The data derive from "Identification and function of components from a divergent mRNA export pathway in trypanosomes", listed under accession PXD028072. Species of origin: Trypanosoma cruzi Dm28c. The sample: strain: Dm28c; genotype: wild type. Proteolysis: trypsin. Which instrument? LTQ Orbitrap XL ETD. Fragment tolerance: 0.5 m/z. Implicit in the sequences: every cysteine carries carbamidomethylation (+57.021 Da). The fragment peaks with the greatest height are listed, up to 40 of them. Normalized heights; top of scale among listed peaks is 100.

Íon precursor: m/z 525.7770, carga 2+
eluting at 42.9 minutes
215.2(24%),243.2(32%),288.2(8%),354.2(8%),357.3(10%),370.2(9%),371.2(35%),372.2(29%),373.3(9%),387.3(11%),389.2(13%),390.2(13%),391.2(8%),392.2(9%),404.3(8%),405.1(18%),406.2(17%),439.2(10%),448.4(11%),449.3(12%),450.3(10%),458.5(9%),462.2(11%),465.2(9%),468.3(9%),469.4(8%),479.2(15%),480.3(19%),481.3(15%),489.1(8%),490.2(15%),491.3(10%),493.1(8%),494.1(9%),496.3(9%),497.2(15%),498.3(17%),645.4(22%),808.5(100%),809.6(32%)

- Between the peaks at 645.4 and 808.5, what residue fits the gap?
  Gap: 163.1 | Match: tyrosine (Y) | Residue mass: 163.1

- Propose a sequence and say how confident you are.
  1. LEYEEVLR: high

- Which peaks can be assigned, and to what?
    215.2 a2
  243.2 b2
  288.2 y2
  387.3 y3
  645.4 y5
  808.5 y6
  809.6 y6 isotope

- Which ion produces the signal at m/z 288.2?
  It is y2 at m/z 288.2: the last 2 residues (LR), charge 1+.

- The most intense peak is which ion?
  m/z 808.5: y6, the last 6 residues (YEEVLR), charge 1+.

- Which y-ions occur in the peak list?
  y2, y3, y5 and y6.